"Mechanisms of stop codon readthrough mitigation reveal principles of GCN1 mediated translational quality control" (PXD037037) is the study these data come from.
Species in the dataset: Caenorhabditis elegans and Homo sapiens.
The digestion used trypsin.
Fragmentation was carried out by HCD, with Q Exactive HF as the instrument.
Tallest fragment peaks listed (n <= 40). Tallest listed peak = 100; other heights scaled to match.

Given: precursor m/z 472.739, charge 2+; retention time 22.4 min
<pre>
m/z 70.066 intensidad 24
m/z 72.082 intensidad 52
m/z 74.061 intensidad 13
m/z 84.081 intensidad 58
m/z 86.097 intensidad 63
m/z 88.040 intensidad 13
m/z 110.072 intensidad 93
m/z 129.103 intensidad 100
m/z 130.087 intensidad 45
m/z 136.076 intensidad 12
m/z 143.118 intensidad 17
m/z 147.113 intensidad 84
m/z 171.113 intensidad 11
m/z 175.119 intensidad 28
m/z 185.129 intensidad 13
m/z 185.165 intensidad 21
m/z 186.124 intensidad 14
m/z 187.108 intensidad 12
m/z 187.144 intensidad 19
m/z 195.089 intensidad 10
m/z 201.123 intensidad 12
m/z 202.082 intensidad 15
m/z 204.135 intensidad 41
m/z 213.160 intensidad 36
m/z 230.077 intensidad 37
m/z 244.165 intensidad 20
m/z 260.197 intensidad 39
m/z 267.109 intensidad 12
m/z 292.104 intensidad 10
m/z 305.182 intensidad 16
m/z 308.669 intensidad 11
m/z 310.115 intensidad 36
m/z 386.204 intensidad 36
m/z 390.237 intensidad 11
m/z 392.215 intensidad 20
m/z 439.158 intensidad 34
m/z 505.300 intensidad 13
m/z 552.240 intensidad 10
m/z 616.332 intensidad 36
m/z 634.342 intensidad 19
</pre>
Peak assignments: 147.113 y1 +K, 390.237 y4 +SGV, 616.332 y6 +PE, 308.669 y6^2, 230.077 b2 +ND, 129.103 y1-H2O, 130.087 y1-NH3, 187.108 y4-NH3^2, 202.082 a2, 70.066 immonium P, 72.082 immonium V, 84.081 immonium K-NH3, 88.040 immonium D
Call: NDVPESGVK
Assignment confidence: 98%
Chemical formula: C39H65N11O16 | Calculated mass: 943.4611 Da | Share of listed intensity explained: 43% | Cleavages seen: 4 of 8 | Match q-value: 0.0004 | Measured neutral mass: 943.463 Da | Residues whose order the peaks leave open: N1-D2, P4-E5, S6-V8